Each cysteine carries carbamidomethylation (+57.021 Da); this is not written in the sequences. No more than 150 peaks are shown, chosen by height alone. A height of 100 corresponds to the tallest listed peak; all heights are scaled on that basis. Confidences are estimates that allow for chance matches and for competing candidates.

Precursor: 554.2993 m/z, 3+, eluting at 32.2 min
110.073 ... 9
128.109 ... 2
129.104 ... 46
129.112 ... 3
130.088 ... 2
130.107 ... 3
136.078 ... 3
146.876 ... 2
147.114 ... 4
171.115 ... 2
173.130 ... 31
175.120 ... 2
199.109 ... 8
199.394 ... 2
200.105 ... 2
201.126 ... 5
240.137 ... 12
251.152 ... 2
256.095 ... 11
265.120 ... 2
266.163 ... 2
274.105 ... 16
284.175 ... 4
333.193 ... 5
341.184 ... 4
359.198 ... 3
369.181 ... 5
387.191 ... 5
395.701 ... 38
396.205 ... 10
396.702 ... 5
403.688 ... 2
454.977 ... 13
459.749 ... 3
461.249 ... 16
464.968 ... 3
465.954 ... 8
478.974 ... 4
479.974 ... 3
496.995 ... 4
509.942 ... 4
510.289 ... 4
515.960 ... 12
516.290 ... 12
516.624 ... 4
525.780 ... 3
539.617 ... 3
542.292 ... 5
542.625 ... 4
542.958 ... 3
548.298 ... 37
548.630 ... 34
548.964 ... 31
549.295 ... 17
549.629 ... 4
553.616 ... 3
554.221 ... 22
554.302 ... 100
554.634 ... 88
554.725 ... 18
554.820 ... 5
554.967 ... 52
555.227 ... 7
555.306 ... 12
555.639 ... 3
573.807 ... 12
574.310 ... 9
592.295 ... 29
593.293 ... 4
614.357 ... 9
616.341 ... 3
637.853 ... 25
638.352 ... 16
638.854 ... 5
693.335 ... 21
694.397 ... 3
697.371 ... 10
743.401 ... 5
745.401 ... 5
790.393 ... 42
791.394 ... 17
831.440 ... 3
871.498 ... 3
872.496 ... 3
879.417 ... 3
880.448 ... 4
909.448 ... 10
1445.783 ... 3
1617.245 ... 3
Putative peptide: N[Deamidated]GTIKVEKPTMQASR 0.99
Formula: C69H121N21O24S
Calculated monoisotopic mass: 1659.8614 Da
Mass error: +8.8 ppm
Explained intensity: 70%
Species: Homo sapiens
Residues whose order the peaks leave open: G2-T3, A13-S14
Annotated peaks:
175.120,y1
333.193,y3
461.249,y4
592.295,y5
693.335,y6
790.393,y7
395.701,y7++
459.749,y8++
573.807,y10++
637.853,y11++
694.397,y12++
515.960,y14+++
274.105,b3
387.191,b4
614.357,b6
743.401,b7
871.498,b8
256.095,b3-H2O
369.181,b4-H2O
359.198,a4
548.298,precursor-H2O+++
554.302,precursor+++
171.115,int(PT-CO)
199.109,int(PT)
200.105,int(QA)
396.205,y7++ isotope
396.702,y7++ 2nd isotope
516.290,y14+++ isotope
516.624,y14+++ 2nd isotope
548.630,precursor-H2O+++ isotope
548.964,precursor-H2O+++ 2nd isotope
549.295,precursor-H2O+++ 3rd isotope
554.634,precursor+++ isotope
554.967,precursor+++ 2nd isotope
555.306,precursor+++ 3rd isotope
574.310,y10++ isotope
593.293,y5 isotope
638.352,y11++ isotope
638.854,y11++ 2nd isotope
791.394,y7 isotope

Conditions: Sample from Homo sapiens. The spectra were recorded with HCD fragmentation.